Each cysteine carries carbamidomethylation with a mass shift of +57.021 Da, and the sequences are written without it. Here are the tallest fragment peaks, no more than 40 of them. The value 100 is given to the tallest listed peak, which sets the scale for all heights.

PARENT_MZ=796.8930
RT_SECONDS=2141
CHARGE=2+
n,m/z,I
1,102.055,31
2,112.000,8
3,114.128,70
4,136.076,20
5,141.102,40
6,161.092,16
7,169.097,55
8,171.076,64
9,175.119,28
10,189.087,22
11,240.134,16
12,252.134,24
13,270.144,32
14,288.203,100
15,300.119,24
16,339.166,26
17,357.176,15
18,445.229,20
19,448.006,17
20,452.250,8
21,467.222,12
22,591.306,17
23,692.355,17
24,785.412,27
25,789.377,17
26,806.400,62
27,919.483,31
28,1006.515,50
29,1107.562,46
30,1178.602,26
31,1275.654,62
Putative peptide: TSEPATSINTSTDLR (almost certain)
PTMs: none; Chemical formula: C64H109N19O28; Theoretical neutral mass: 1591.7689 Da; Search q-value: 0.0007; Protein: Photosystem II extrinsic protein O (psbO, P11472); Protein positions: 157-171; Observed mass: 1591.771 Da
Identified fragments: 288.20 = y2 | 171.08 = b2-H2O | 806.40 = y7 | 1275.65 = y12 | 169.10 = int(PA) | 1006.52 = y9 | 1107.56 = y10 | 141.10 = int(PA-CO) | 270.14 = int(PAT) | 102.06 = E immonium | 919.48 = y8 | 175.12 = y1 | 1178.60 = y11 | 300.12 = b3-H2O | 252.13 = int(PAT-H2O) | 189.09 = b2 | 591.31 = y5 | 692.36 = y6 | 789.38 = y7-NH3 | 161.09 = a2 | 357.18 = int(PATS)

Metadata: The biological material was derived from Synechococcus elongatus PCC 7942 = FACHB-805. The study examines how thylakoid membranes and photosynthetic complexes are formed in the cyanobacterium Synechococcus elongatus PCC 7942. Thylakoid biogenesis was modulated by light: cultures were grown 14 days under growth light or high light, then the high-light culture was moved to low light for 5 days. Thylakoid membrane proteomes were compared across these stages by label-free quantification. Digestion: trypsin. Data acquired on Q Exactive.